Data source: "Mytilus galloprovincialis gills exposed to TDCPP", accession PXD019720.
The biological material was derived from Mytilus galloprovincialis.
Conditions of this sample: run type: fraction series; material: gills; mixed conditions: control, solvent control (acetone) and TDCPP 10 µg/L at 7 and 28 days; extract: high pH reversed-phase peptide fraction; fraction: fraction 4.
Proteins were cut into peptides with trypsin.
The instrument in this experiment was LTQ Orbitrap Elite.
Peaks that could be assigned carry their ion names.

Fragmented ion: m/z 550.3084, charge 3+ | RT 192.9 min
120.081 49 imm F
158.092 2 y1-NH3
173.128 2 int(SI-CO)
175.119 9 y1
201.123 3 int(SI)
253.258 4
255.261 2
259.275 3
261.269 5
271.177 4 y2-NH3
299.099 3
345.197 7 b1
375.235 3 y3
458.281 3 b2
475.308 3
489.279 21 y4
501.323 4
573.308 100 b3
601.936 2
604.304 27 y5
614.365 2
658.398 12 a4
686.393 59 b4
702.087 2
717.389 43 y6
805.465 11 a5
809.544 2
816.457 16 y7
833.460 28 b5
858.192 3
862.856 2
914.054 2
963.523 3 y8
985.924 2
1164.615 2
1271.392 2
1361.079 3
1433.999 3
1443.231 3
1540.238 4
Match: [TMT6plex]-DLDLFVLDNSIR
How sure: 99%
Modified residues: a TMT 6/10/11-plex tag on the N-terminus
Molecular formula: C71[13C]4H122N17[15N]O23
Calculated monoisotopic mass: 1647.9035 Da
Mass error: -0.1 ppm
Backbone bonds with an ion: 10 of 11
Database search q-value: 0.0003
Neutral mass: 1647.903 Da